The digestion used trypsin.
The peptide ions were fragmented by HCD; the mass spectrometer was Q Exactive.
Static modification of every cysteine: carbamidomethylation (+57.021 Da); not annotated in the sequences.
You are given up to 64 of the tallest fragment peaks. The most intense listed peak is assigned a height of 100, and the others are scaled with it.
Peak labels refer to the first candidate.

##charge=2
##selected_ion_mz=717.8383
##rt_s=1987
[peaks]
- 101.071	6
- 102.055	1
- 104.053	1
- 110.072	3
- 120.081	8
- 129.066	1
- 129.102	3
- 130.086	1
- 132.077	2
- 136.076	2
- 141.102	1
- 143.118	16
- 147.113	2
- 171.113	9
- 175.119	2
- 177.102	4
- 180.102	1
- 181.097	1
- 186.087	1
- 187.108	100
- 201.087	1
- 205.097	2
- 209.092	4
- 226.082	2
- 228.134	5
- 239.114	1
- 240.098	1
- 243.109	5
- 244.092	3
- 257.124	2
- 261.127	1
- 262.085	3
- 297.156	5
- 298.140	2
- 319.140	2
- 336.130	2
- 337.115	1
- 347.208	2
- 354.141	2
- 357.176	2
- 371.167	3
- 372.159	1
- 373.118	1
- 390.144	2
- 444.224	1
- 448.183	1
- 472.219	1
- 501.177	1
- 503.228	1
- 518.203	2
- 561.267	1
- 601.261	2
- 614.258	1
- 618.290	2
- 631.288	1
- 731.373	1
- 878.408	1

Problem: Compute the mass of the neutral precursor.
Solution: A neutral mass of 1433.662 Da follows from (m/z − 1.00728) × 2.

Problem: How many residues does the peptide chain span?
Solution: Number of residues: 13.

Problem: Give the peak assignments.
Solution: 101.071 = Imm-Q | 102.055 = Imm-E | 104.053 = Imm-M | 120.081 = Imm-F | 143.118 = a2 | 171.113 = b2 | 177.102 = internal GF-CO | 187.108 = y2 | 205.097 = internal GF | 226.082 = internal NE-H2O | 228.134 = b3 | 243.109 = internal NQ | 244.092 = internal NE | 257.124 = internal QQ | 261.127 = internal LM[Oxidation] | 262.085 = internal M[Oxidation]N | 297.156 = y3-H2O | 298.140 = y3-NH3 | 319.140 = internal GFN | 357.176 = internal NEL | 371.167 = internal NQQ | 390.144 = internal M[Oxidation]NQ | 448.183 = internal GFNE | 472.219 = b5-NH3 | 503.228 = internal LM[Oxidation]NQ | 518.203 = internal M[Oxidation]NQQ | 601.261 = b6-NH3 | 618.290 = b6 | 731.373 = b7 | 878.408 = b8

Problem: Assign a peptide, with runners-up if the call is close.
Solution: AVGFNELM[Oxidation]NQQPA
Certainty: firm, 99%
Alternatives: -

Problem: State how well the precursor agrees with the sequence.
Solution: The calculated value is m/z 717.8377, and the resulting error is +0.8 ppm.

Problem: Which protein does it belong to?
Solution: Trigger factor (tig, B6EHK2), residues 420 to 432.

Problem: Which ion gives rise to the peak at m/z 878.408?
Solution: Identity of m/z 878.408: b8 - the first 8 residues (AVGFNELM), charge 1+.

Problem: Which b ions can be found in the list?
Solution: b2, b3, b6, b7 and b8.